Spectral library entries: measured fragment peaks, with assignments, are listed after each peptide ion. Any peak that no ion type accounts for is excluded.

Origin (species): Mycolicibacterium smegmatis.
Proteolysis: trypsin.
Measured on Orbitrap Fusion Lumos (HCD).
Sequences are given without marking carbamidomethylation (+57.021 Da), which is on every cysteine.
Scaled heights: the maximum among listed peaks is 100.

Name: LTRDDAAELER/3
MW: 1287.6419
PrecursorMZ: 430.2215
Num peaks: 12
175.12 76 y_1
215.14 17 b_2
304.16 42 y_2
417.24 83 y_3
528.27 15 y_4-H2O
546.28 100 y_4
588.28 36 y_10²⁺
601.29 53 b_5
617.33 28 y_5
672.33 75 b_6
715.37 14 a_7
743.37 44 b_7
Reliability: 99%

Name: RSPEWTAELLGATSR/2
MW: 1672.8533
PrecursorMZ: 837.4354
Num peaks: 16
157.11 13 y_1-H2O
175.12 10 y_1
216.14 6 a_2
244.14 7 b_2
470.23 13 b_4
620.82 7 b_11²⁺
717.42 13 y_7
828.43 55 p-H2O²⁺
828.92 100 p-NH3²⁺
957.44 16 b_8
1070.52 10 b_9
1183.61 11 b_10
1204.63 15 y_11
1430.72 24 y_13
1499.74 8 b_14
1517.76 11 y_14
Reliability: 99%

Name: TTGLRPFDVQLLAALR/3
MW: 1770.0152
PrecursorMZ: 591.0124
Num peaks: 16
175.11 22 a_2
175.12 35 y_1
203.10 20 b_2
327.22 13 internal GLR
359.24 24 y_3
430.28 98 y_4
494.27 21 b_9²⁺
543.36 89 y_5
558.30 24 b_10²⁺
612.86 16 y_11-H2O²⁺
656.44 77 y_6
784.50 32 y_7
784.96 100 y_14²⁺
888.45 80 b_8
1115.58 23 b_10
1116.59 24 b_10 M+1
Reliability: 99%

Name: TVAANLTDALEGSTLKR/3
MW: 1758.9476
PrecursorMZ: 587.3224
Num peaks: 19
143.08 11 internal AA
173.13 100 a_2
201.12 32 b_2
217.08 17 internal TD
257.12 12 internal AAN
272.16 10 b_3
294.18 7 y_5-NH3²⁺
370.21 5 internal AANL
595.82 9 y_11²⁺
652.36 8 y_12²⁺
652.86 9 y_12²⁺ M+1
661.40 24 y_6
744.90 21 y_14²⁺
780.42 75 y_15²⁺
790.44 21 y_7
903.52 10 y_8
974.56 11 y_9
1089.59 15 y_10
1190.63 13 y_11
Reliability: 99%